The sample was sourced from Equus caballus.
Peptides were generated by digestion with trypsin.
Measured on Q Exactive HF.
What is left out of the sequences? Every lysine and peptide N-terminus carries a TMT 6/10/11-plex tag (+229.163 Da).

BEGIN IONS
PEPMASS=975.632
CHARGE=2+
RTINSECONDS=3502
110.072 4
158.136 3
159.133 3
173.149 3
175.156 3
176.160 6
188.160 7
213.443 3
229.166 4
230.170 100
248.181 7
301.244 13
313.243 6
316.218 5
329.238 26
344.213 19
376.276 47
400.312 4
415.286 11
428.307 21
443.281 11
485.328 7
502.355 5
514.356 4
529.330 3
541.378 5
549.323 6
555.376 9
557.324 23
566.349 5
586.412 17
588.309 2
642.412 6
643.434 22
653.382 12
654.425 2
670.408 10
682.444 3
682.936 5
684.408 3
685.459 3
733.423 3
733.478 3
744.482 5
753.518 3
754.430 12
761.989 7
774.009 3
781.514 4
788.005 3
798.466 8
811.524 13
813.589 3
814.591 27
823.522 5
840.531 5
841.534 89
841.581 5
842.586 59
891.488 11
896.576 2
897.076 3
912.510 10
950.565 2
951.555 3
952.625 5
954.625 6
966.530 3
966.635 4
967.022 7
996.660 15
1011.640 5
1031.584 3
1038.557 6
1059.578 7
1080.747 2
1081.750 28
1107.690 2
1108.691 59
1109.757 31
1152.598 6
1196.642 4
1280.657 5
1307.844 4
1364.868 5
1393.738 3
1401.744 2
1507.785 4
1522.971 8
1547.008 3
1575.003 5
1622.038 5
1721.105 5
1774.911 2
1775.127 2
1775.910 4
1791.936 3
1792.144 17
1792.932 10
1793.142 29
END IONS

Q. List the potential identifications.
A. VVGKPGIPTGPIK
Match probability: 99%

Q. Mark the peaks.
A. {"230.170": "intact tag", "301.244": "a1", "329.238": "b1", "376.276": "y1", "400.312": "a2", "415.286": "int GK", "428.307": "b2", "485.328": "b3", "514.356": "int VGK", "555.376": "b7(2+)", "586.412": "y3", "643.434": "y4", "654.425": "b9(2+)", "682.936": "b10(2+)", "733.478": "y10(2+)", "744.482": "y5", "761.989": "y11(2+)", "788.005": "b12(2+)", "811.524": "y12(2+)", "814.591": "a4", "823.522": "y6-H2O", "841.534": "y6", "842.586": "b4", "954.625": "y7", "966.635": "parent-H2O(2+)", "996.660": "b6", "1011.640": "y8", "1108.691": "y9", "1307.844": "b9", "1364.868": "b10", "1522.971": "y11", "1547.008": "a12", "1575.003": "b12", "1622.038": "y12"}